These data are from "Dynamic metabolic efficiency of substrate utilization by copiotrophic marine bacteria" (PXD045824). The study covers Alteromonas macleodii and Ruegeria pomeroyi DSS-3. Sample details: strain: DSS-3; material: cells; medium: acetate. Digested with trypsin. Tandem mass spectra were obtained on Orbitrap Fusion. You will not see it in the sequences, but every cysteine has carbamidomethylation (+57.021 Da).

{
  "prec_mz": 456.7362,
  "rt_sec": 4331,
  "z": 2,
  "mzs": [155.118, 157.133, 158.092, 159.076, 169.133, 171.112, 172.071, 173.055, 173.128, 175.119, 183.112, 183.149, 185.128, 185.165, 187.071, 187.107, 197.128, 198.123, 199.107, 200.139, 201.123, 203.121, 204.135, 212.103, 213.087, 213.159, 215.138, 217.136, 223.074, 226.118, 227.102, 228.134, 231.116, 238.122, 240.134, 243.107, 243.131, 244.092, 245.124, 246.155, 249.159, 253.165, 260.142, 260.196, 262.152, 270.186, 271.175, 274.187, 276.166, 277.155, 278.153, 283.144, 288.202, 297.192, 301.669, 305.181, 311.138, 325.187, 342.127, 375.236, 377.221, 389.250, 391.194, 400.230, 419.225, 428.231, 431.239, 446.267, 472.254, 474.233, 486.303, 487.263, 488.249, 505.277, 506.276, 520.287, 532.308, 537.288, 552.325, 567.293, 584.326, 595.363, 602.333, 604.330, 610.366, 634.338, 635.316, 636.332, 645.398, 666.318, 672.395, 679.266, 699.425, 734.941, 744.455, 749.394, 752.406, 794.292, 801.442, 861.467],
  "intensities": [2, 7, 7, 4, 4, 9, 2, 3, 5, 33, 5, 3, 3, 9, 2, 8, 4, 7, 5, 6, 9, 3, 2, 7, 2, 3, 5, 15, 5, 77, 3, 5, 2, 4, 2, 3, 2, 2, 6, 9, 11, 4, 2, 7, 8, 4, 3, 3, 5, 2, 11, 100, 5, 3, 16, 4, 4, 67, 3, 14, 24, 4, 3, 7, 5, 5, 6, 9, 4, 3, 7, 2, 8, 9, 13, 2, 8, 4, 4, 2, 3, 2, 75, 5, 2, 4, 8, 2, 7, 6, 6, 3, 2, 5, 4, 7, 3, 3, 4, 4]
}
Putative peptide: YFPQVMK, very strong
Calculated monoisotopic mass: 911.4575 Da
Mass error: +0.4 ppm
Explained intensity: 39%
Bond coverage: 5 of 6
From protein: Cyclopropane-fatty-acyl-phospholipid synthase (cfa, Q5LS52)
Residues: 15-21
Order taken from the database: M6-K7
Peak identities: y2-H2O (260.142), y2 (278.153), a2 (283.144), y5(2+) (301.669), b2 (311.138), int PQV (325.187), y3 (377.221), int FPQV (472.254), y4-NH3 (488.249), y4 (505.277), y5 (602.333), b5 (635.316), y6 (749.394)